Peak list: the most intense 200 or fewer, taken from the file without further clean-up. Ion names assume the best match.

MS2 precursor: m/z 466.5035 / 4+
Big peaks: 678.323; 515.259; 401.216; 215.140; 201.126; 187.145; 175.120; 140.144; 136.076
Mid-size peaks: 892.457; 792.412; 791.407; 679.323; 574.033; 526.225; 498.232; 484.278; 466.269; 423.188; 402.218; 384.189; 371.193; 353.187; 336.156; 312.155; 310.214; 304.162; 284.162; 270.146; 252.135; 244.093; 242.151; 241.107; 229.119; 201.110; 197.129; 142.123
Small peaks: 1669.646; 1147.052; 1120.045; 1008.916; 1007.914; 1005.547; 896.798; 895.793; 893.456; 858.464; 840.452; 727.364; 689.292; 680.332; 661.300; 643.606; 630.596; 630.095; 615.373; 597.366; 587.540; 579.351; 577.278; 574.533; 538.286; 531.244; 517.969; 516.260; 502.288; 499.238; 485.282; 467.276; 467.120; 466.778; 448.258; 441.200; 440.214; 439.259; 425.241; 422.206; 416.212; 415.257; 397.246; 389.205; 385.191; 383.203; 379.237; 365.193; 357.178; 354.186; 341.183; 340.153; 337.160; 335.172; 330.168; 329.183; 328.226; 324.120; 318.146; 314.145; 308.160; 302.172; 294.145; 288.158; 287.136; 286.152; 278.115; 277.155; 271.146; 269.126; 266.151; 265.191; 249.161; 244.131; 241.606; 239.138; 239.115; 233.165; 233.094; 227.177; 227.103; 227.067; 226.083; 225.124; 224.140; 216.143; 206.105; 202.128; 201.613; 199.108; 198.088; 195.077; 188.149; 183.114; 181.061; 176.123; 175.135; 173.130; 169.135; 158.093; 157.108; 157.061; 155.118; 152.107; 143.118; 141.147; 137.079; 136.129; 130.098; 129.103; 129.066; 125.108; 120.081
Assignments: 175.120 y1 +R, 304.162 y2 +E, 401.216 y3 +P, 201.110 y3++, 515.259 y4 +N, 678.323 y5 +Y, 791.407 y6 +L, 892.457 y7 +T, 1005.547 y8 +L, 215.140 b2 +IT, 328.226 b3 +I, 415.257 b4 +S, 502.288 b5 +S, 615.373 b6 +L, 858.464 b8 +QD, 157.108 y1-H2O, 158.093 y1-NH3, 286.152 y2-H2O, 287.136 y2-NH3, 383.203 y3-H2O, 384.189 y3-NH3, 498.232 y4-NH3, 661.300 y5-NH3, 197.129 b2-H2O, 310.214 b3-H2O, 397.246 b4-H2O, 484.278 b5-H2O, 597.366 b6-H2O, 840.452 b8-H2O, 187.145 a2, 199.108 int(PE-CO), 227.103 int(PE), 229.119 int(DL), 242.151 int(LQ), 244.093 int(QD), 249.161 int(LY-CO), 270.146 int(ISS-H2O), 277.155 int(LY), 278.115 int(YN), 284.162 int(TIS-H2O), 288.158 int(ISS), 302.172 int(TIS), 312.155 int(DLT-H2O), 329.183 int(SLQ), 330.168 int(DLT), 357.178 int(LQD), 389.205 int(TISS), 136.076 imm(Y), 137.079 imm(Y) 13C, 176.123 y1 13C, 188.149 a2 13C, 201.613 y3++ 13C, 216.143 b2 13C, 271.146 int(ISS-H2O) 13C, 385.191 y3-NH3 13C, 402.218 y3 13C, 485.282 b5-H2O 13C, 499.238 y4-NH3 13C, 516.260 y4 13C, 679.323 y5 13C, 680.332 y5 13C2, 792.412 y6 13C, 893.456 y7 13C
Ranking:
1. ITISSLQDLTLYNPER: firm
Mods: none
Formula: C82H135N21O28
Calculated monoisotopic mass: 1861.9785 Da
Error: +3.4 ppm
Intensity explained: 62%
Protein match: Insulin-like growth factor 2 mRNA-binding protein 1 (IGF2BP1, Q9NZI8)
Taxon: Homo sapiens
Neutral mass: 1861.985 Da
Order not fixed by the main ion series: I1-T2, Q7-D8

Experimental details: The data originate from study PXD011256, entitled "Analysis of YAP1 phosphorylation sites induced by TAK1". Taxon: Homo sapiens. Sample conditions: strain: HEK293T; material: cells; genotype: Flag-YAP with HA-TAK1 overexpression; extract: anti-Flag immunoprecipitate (YAP). Digestion protease: trypsin. Mass spectrometer LTQ Orbitrap Elite, fragmentation HCD.